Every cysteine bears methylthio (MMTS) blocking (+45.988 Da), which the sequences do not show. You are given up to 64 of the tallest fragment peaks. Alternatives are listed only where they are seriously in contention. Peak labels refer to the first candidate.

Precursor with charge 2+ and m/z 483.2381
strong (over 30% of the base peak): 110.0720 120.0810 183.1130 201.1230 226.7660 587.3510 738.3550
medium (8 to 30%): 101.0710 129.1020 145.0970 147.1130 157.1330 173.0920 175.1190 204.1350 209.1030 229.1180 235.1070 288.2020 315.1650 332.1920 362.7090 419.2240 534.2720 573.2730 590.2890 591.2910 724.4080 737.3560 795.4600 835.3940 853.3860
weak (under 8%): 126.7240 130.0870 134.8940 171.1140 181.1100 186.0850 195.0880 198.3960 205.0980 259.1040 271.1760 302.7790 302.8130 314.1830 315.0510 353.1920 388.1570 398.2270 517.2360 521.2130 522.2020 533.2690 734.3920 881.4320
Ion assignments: y1 +K at 147.11; y2 +G at 204.14; y3 +Q at 332.19; y4 +S at 419.22; y5 +N at 533.27; y6 +G at 590.29; y7 +F at 737.36; b2 +LD at 229.12; y1-H2O at 129.10; y1-NH3 at 130.09; y3-H2O at 314.18; y3-NH3 at 315.17; a2 at 201.12; internal-GNS at 259.10; immonium Q at 101.07; immonium F at 120.08
Proposed sequence: LDFGNSQGK
How sure: 99%
Monoisotopic mass: 964.4614 Da; Error: +0.2 ppm; Explained intensity: 36%; Bond coverage: 7 of 8; Protein match: Gamma-glutamylcyclotransferase (GGCT, O75223); Protein positions: 51-59; Protein's organism: Homo sapiens; Precursor neutral mass: 964.462 Da; Residues whose order the peaks leave open: L1-D2

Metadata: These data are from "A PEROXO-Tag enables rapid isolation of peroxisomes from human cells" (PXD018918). This one is from Homo sapiens. Conditions of this sample: strain: HEK293T; material: whole-cell lysate; extract: none (whole-cell digest); pool: Control-PEROXO and HA-PEROXO cells combined, high pH fractionated. Protein digestion was performed with trypsin. Spectra were acquired on Q Exactive HF-X.